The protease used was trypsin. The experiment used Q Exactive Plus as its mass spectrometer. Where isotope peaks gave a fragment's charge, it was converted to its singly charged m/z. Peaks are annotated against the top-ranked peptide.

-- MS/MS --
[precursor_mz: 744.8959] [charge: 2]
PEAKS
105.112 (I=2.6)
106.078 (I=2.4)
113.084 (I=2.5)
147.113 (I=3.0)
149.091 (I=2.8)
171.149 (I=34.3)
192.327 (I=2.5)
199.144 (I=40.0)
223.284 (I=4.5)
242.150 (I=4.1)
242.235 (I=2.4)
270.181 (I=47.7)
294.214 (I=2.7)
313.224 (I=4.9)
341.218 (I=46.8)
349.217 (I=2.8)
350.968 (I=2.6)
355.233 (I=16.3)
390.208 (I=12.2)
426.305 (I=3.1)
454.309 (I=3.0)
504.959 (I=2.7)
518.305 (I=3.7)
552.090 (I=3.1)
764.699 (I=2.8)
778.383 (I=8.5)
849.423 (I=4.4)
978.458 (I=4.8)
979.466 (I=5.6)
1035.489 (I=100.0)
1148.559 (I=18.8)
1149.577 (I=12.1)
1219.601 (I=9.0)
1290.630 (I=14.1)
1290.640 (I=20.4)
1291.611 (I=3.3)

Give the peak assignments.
{"y(4)": 390.21, "y(5) +K": 518.31, "y(7) +ME": 778.38, "y(8) +A": 849.42, "y(9) +E": 978.46, "y(10) +G": 1035.49, "y(11) +L": 1148.56, "y(12) +A": 1219.60, "y(13) +A": 1290.64, "b(2) +VV": 199.14, "b(3) +A": 270.18, "b(4) +A": 341.22, "b(5) +L": 454.31, "a(2)": 171.15, "a(4)": 313.22, "a(5)": 426.31, "internal VAA": 242.15, "internal VAAL": 355.23, "y(9) 13C": 979.47}

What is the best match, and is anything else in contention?
VVAALGEAMEKGTGR (prob. 99%)

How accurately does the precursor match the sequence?
The mass error is +0.4 ppm, as the calculated m/z is 744.8956.

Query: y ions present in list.
y4, y5, y7, y8, y9, y10, y11, y12 and y13.

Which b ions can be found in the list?
b2, b3, b4 and b5.